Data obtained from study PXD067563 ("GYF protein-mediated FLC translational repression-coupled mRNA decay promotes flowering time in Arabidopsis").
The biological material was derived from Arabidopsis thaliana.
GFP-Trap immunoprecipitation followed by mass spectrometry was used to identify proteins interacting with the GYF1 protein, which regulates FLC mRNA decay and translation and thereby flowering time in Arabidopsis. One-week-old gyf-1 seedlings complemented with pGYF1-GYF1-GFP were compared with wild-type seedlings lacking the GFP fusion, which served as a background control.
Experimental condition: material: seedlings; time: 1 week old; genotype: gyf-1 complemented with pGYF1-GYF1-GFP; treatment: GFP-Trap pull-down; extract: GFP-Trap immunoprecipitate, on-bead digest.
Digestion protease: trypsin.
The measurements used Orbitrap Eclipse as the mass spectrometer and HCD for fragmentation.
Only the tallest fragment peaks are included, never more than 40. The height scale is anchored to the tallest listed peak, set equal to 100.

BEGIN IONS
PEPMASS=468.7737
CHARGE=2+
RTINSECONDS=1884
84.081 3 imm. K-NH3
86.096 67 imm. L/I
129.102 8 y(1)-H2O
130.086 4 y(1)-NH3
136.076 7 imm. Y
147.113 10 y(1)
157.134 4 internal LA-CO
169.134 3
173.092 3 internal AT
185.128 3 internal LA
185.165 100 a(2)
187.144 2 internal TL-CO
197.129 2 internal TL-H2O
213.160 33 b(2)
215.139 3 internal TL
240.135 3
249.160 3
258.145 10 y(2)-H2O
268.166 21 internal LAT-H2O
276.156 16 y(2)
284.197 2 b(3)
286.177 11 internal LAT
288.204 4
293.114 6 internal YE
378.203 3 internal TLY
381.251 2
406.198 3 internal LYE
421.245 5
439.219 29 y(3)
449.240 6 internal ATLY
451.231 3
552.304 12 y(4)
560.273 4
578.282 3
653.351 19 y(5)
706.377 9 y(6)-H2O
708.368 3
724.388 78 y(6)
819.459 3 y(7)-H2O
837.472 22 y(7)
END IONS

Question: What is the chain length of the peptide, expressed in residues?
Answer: It contains 8 residues.

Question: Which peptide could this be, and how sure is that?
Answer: VLATLYEK 0.99

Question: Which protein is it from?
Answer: Glutathione S-transferase F8, chloroplastic (GSTF8, Q96266), residues 66 to 73; number of other genes with the same peptide: 4.

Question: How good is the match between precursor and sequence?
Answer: Calculated m/z 468.7737 implies an error of +0.1 ppm.